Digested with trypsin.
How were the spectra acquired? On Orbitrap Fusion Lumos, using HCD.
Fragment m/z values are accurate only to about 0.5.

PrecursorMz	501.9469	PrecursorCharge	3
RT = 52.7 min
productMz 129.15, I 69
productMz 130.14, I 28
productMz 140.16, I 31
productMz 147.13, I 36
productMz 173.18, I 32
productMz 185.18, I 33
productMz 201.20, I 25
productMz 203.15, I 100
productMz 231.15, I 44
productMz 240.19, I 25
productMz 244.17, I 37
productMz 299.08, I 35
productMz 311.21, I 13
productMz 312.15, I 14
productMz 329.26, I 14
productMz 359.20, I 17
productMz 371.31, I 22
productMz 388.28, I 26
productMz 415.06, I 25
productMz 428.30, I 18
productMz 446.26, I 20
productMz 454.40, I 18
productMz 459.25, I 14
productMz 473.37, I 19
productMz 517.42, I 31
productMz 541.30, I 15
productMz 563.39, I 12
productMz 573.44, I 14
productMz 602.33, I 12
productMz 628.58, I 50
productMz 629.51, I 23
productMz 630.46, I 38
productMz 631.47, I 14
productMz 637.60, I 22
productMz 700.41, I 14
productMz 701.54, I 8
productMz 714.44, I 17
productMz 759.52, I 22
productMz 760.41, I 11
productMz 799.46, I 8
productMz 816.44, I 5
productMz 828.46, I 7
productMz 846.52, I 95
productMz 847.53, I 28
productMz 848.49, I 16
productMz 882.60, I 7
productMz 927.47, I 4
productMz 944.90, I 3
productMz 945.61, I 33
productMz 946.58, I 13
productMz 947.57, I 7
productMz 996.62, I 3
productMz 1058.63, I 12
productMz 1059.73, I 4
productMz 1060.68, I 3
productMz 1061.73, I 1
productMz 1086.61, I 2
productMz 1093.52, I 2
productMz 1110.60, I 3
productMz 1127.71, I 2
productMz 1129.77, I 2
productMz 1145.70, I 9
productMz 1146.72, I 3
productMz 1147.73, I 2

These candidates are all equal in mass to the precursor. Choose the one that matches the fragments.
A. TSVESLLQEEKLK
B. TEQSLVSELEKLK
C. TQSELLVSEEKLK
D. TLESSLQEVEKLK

Answer: B
Matched b and y ions by option: 5 for A, 17 for B, 10 for C and 7 for D.

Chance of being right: 0.99
Peak assignments:
| m/z | ion |
|---|---|
| 129.15 | y1-18 |
| 147.13 | y1 |
| 203.15 | a2 |
| 231.15 | b2 |
| 359.20 | b3 |
| 371.31 | y3-17 or y6-18(2+) |
| 388.28 | y3 |
| 428.30 | b4-18 |
| 446.26 | b4 |
| 473.37 | y8(2+) |
| 517.42 | y4 |
| 541.30 | b5-18 |
| 573.44 | y10(2+) |
| 628.58 | y11-18(2+) |
| 630.46 | y5 |
| 631.47 | y5 13C |
| 637.60 | y11(2+) |
| 759.52 | y6 |
| 760.41 | y6 13C |
| 828.46 | y7-18 |
| 846.52 | y7 |
| 847.53 | y7 13C |
| 945.61 | y8 |
| 946.58 | y8 13C |
| 1058.63 | y9 |
| 1059.73 | y9 13C |
| 1127.71 | y10-18 |
| 1145.70 | y10 |
| 1146.72 | y10 13C |